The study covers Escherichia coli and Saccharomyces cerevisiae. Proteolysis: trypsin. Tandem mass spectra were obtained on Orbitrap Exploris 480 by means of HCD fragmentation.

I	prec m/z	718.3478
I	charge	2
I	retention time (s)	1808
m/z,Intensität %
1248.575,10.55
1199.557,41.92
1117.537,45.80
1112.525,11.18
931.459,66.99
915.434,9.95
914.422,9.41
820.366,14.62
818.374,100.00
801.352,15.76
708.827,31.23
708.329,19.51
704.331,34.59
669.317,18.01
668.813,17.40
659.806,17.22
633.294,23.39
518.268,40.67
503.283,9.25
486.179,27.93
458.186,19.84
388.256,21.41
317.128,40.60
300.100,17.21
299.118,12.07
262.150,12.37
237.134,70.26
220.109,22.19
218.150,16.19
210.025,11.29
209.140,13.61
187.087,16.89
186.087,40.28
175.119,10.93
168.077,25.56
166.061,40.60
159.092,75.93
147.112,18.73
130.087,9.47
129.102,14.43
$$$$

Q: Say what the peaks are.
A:
y1-H2O 129.102
y1-NH3 130.087
y1 147.112
a2 209.140
y2 218.150
b2 237.134
y4 388.256
y5 503.283
y12-H2O 2+ 659.806
y12 2+ 668.813
y12 2+ M+1 669.317
y10 1112.525
y11 1199.557

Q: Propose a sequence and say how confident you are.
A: VHSDYSMIDGLAK (prob. 99%)
Probable second peptide in the scan: QGMWLNADQQSR (2+), giving y1 175.119, b2 186.087, y2 262.150, b3 317.128, y4 518.268, y5 633.294, y6 704.331, y7 818.374, y8 931.459, y9 1117.537, y10 1248.575